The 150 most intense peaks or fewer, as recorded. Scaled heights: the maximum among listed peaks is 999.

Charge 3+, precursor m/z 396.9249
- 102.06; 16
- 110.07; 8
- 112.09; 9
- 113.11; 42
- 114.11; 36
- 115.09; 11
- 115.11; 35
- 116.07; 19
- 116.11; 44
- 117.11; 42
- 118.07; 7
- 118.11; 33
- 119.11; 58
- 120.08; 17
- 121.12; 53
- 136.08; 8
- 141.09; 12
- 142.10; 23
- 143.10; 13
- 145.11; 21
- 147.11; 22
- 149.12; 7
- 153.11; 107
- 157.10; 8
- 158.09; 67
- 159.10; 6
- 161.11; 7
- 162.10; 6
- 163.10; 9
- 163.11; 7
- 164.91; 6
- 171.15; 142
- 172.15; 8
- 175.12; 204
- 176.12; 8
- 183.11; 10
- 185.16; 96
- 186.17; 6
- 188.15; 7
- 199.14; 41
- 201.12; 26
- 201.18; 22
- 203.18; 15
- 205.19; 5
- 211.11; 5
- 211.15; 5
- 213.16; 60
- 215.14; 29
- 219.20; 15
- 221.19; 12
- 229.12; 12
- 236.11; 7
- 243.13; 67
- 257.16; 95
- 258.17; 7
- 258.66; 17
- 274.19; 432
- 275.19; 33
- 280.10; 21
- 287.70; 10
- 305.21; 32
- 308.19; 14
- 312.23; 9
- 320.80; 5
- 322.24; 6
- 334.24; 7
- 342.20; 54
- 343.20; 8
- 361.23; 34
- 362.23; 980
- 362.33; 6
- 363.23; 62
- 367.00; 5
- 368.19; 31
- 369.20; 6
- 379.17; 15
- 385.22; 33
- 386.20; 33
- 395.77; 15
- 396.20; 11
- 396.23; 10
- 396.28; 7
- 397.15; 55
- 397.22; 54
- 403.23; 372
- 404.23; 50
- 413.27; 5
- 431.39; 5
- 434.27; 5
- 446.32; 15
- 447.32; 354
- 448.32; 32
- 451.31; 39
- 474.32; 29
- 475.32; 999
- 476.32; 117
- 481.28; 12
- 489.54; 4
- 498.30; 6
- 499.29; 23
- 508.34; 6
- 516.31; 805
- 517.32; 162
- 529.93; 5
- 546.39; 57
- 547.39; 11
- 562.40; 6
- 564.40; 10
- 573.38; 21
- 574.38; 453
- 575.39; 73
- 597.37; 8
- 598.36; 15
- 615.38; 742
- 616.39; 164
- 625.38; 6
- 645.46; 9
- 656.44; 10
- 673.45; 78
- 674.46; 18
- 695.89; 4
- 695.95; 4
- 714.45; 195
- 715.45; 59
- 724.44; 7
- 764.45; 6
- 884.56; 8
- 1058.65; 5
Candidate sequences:
* (+304.21)-GIVVLEVR	0.99
Theoretical neutral mass: 1187.7545 Da
Precursor error: -1.3 ppm
Cleavages seen: 7 of 7
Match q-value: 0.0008
Protein match: Clp R domain-containing protein (PHATR_25856, B5Y5I5)
Neutral mass: 1187.753 Da
Residues the ladder does not order: none
Peak labels:
175.12	y1 +R
274.19	y2 +V
403.23	y3 +E
516.31	y4 +L
258.66	y4^2
615.38	y5 +V
308.19	y5^2
714.45	y6 +V
362.23	b1 +(+304.21)-G
475.32	b2 +I
574.38	b3 +V
673.45	b4 +V
158.09	y1-NH3
257.16	y2-NH3
385.22	y3-H2O
386.20	y3-NH3
498.30	y4-H2O
499.29	y4-NH3
597.37	y5-H2O
598.36	y5-NH3
334.24	a1
447.32	a2
546.39	a3
645.46	a4
171.15	int. VV-CO
185.16	int. IV-CO
199.14	int. VV
201.12	int. EV-CO
211.11	int. EV-H2O
213.16	int. IV
215.14	int. LE-CO
229.12	int. EV
243.13	int. LE
312.23	int. IVV
342.20	int. VLE
102.06	Imm-E
112.09	Imm-R-NH3
113.11	reporter
114.11	reporter
115.11	reporter
116.11	reporter
117.11	reporter
118.11	reporter
119.11	reporter
121.12	reporter
172.15	int. VV-CO+i
176.12	y1+i
186.17	int. IV-CO+i
258.17	y2-NH3+i
275.19	y2+i
343.20	int. VLE+i
363.23	b1+i
404.23	y3+i
448.32	a2+i
476.32	b2+i
517.32	y4+i
547.39	a3+i
575.39	b3+i
616.39	y5+i
674.46	b4+i
715.45	y6+i

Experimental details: Sampled organism(s): Phaeodactylum tricornutum. The sample: material: cells. The protein sample was treated with trypsin for digestion. MS used: LTQ Orbitrap Velos.